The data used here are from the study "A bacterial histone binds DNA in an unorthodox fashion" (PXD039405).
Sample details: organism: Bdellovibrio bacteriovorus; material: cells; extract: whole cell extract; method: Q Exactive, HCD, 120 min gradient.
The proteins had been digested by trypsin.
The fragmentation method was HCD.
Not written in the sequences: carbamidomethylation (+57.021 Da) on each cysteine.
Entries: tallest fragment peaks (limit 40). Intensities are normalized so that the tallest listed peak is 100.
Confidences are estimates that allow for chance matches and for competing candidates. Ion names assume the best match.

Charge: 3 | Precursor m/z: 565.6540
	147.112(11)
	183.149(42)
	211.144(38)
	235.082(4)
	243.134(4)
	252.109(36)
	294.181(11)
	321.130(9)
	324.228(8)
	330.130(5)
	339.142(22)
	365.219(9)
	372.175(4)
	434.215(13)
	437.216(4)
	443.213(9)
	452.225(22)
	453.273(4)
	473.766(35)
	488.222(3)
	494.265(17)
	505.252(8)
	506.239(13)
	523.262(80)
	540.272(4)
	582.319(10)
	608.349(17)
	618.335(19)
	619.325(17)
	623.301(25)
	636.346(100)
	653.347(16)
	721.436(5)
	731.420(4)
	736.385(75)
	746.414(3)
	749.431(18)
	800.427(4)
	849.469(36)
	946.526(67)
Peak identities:
147.112 y1
294.181 y2
365.219 y3
494.265 y4
623.301 y5
736.385 y6
849.469 y7
946.526 y8
473.766 y8 2+
252.109 b2
339.142 b3
452.225 b4
523.262 b5
636.346 b6
749.431 b7
235.082 b2-NH3
321.130 b3-H2O
434.215 b4-H2O
505.252 b5-H2O
506.239 b5-NH3
618.335 b6-H2O
619.325 b6-NH3
731.420 b7-H2O
608.349 a6
721.436 a7
183.149 int. IP-CO
211.144 int. IP
243.134 int. IE
324.228 int. LIP
330.130 int. EEA
372.175 int. IEE
443.213 int. IEEA
453.273 int. PLIE
653.347 int. PLIEEA
First choice: NHSIALIPLIEEAFK
Chance of being right: 99%
Modified residues: none
Chemical formula: C79H127N19O22
Theoretical neutral mass: 1693.9403 Da
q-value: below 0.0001
Protein: tRNA N6-adenosine threonylcarbamoyltransferase (tsaD, Q6MQ48)
Protein positions: 52-66
Taxon: Bdellovibrio bacteriovorus
Precursor neutral mass: 1693.940 Da
Residues whose order the peaks leave open: N1-H2